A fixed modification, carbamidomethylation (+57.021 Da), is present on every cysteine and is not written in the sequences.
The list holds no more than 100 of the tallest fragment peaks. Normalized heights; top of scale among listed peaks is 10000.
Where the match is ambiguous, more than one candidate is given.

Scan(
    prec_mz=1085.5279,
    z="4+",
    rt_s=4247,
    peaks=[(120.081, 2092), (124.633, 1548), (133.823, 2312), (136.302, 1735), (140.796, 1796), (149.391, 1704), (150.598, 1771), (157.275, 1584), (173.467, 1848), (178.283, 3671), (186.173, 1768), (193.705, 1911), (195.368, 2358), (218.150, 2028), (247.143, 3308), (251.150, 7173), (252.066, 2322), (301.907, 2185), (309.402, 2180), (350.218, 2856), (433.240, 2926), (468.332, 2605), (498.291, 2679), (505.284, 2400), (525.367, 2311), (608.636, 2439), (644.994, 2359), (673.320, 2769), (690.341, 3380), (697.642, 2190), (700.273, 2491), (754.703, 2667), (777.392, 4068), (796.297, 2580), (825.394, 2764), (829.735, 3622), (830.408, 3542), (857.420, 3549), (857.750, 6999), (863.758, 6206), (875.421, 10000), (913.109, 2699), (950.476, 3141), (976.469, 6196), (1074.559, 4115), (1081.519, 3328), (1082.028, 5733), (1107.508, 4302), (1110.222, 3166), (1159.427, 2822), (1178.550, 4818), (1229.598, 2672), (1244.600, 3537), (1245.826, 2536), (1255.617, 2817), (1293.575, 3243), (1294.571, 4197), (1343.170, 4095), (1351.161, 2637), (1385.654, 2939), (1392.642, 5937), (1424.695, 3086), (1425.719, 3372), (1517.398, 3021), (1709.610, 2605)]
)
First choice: LHVDEAMMDEIKQVHASINPVETLFVVDAMTGQDAANTAK - 90%
Modified residues: none
Calculated monoisotopic mass: 4338.0970 Da
Backbone bonds with an ion: 15 of 39
Protein match: Signal recognition particle protein (ffh, P0AGD9)
Marked peaks: 218.150 [y2], 433.240 [y4], 690.341 [y7], 875.421 [y9], 976.469 [y10], 1107.508 [y11], 1178.550 [y12], 1293.575 [y13], 1392.642 [y14], 251.150 [b2], 350.218 [b3], 1081.519 [b19^2], 829.735 [b22^3], 1351.161 [b24^2], 1424.695 [b25^2], 673.320 [y7-NH3], 120.081 [F immonium], 1082.028 [b19^2 iso1], 1294.571 [y13 iso1]

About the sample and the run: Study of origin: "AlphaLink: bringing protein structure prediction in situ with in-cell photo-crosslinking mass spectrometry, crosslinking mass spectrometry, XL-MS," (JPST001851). This one is from Escherichia coli. Sample details: run type: fraction series; strain: K12; material: cells; treatment: photo-leucine labelling and in-cell UV crosslinking; dose: 0.75 mM photo-leucine; time: 22 h growth; medium: M9 minimal medium with 0.2% glucose; extract: membrane fraction, crosslinked peptides enriched by SCX and SEC; fraction: SCX20_SEC6. Digested with trypsin. Instrument for these spectra: Orbitrap Fusion Lumos.